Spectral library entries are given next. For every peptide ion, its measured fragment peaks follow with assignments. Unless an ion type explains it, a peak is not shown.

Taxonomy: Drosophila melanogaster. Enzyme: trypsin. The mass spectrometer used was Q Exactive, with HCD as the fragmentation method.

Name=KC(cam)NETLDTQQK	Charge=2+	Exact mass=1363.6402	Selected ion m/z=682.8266
idx;m/z;height;Ion
1;101.071;242;Q immonium
2;129.102;999;y1-H2O
3;133.044;198;C(cam) immonium
4;147.113;201;y1
5;257.160;186;y2-H2O
6;258.145;313;y2-NH3
7;275.170;166;y2
8;289.136;110;b2
9;385.222;95;y3-H2O
10;504.282;108;y4
11;619.304;156;y5
12;833.441;103;y7
13;861.390;117;b7
14;1076.524;109;y9
//
Reliability: 0.99

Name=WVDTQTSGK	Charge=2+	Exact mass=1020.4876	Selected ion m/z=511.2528
idx;m/z;height;Ion
1;101.071;93;Q immonium
2;129.102;999;y1-H2O
3;130.087;239;y1-NH3
4;147.113;500;y1
5;159.092;505;W immonium
6;187.108;73;y2-NH3
7;204.134;95;y2
8;258.159;211;a2
9;291.167;213;y3
10;392.212;147;y4
11;621.321;83;y6
12;736.347;122;y7
//
Reliability: 0.99

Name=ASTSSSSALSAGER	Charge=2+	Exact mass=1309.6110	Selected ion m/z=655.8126
idx;m/z;height;Ion
1;158.092;420;y1-NH3
2;175.119;999;y1
3;242.112;429;b3-H2O
4;258.110;373;AGE internal
5;344.154;399;y3-NH3
6;432.220;277;y4
7;519.251;848;y5
8;632.338;562;y6
9;703.374;549;y7
10;790.404;861;y8
11;877.435;414;y9
12;964.471;736;y10
13;1051.494;632;y11
//
Reliability: 0.99

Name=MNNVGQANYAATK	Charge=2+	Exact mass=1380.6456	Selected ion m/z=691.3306
idx;m/z;height;Ion
1;101.071;222;Q immonium
2;104.053;740;M immonium
3;129.103;413;y1-H2O
4;136.076;218;Y immonium
5;147.113;275;y1
6;229.065;245;b2-NH3
7;246.090;999;b2
8;248.161;356;y2
9;319.198;318;y3
10;343.108;174;b3-NH3
11;349.152;250;ANY internal
12;360.132;542;b3
13;390.234;316;y4
14;923.452;196;y9
//
Reliability: 0.99

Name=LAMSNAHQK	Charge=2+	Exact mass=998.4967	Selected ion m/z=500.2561
idx;m/z;height;Ion
1;101.071;195;Q immonium
2;104.053;494;M immonium
3;110.072;551;H immonium
4;129.102;518;y1-H2O
5;130.086;212;y1-NH3
6;147.113;393;y1
7;157.133;999;a2
8;185.128;674;b2
9;209.105;111;AH internal
10;257.160;427;y2-H2O
11;258.144;594;y2-NH3
12;266.124;294;HQ internal
13;275.171;292;y2
14;410.177;234;SNAH internal
15;412.229;412;y3
16;483.270;201;y4
17;597.313;127;y5
18;667.316;103;y6-NH3
19;684.344;493;y6
20;815.381;247;y7
21;886.420;163;y8
//
Reliability: 0.99

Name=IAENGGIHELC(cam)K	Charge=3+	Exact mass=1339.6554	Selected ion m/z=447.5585
idx;m/z;height;Ion
1;102.055;701;E immonium
2;110.072;999;H immonium
3;129.103;921;y1-H2O
4;130.086;451;y1-NH3
5;133.043;308;C(cam) immonium
6;147.113;573;y1
7;157.133;620;a2
8;185.129;273;b2
9;307.141;468;y2
10;380.194;278;IHE internal
11;420.228;299;y3
12;549.269;321;y4
13;686.327;515;y5
//
Reliability: 0.99